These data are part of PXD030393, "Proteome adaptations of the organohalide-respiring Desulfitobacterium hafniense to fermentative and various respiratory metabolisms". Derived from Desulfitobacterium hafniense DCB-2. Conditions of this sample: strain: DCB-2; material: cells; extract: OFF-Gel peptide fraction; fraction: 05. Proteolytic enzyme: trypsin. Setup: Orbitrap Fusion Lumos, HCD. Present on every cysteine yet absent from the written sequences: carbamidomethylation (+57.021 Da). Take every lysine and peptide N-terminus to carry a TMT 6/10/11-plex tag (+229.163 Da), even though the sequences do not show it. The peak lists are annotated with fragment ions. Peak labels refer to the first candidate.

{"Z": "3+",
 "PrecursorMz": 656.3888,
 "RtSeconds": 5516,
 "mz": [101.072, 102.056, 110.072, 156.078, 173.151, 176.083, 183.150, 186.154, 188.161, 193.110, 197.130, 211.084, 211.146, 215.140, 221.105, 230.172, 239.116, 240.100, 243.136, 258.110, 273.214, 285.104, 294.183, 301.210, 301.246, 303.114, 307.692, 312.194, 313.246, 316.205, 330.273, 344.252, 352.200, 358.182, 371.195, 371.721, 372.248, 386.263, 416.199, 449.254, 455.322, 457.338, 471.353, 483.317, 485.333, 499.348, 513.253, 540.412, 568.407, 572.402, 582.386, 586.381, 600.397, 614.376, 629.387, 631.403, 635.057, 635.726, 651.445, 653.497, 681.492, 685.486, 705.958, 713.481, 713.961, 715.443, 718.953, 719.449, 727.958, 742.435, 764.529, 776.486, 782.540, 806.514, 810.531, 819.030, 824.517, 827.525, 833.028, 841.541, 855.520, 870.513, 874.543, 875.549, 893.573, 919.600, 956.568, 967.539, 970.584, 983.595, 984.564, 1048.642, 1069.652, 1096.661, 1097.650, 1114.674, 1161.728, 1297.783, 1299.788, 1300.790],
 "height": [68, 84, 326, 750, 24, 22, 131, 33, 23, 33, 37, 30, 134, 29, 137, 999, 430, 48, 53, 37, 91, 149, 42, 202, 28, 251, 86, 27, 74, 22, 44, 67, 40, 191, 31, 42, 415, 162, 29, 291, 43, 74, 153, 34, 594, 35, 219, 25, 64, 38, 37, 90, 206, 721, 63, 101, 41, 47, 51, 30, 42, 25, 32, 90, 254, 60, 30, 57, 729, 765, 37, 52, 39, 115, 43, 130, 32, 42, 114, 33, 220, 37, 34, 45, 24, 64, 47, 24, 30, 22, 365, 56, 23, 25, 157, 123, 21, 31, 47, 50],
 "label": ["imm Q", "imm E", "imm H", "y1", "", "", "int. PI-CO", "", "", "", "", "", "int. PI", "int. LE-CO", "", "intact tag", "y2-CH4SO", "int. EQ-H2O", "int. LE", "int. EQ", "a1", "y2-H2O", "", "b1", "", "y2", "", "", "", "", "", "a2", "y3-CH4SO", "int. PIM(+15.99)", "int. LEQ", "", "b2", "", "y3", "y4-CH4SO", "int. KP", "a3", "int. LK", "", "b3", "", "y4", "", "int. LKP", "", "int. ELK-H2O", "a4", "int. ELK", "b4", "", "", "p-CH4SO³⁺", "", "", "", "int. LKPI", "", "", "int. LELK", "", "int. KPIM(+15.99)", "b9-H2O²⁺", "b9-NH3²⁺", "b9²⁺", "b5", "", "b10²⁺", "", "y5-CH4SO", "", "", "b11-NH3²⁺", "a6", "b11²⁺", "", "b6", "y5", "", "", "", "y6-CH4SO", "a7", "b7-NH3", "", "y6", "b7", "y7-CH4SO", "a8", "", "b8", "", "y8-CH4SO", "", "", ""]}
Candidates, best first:
1) AALEQLELKPIM(+15.99)H [secure]
Modifications: oxidation on M12; Molecular formula: C83[13C]8H153N19[15N]2O24S; Mass error: +6.0 ppm; Cleavages seen: 12 of 12; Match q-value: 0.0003; Protein match: Nicotinate-nucleotide--dimethylbenzimidazole phosphoribosyltransferase (cobT, B8G2F3); Position in protein: 316-328; Cleavage: one end was not made by the enzyme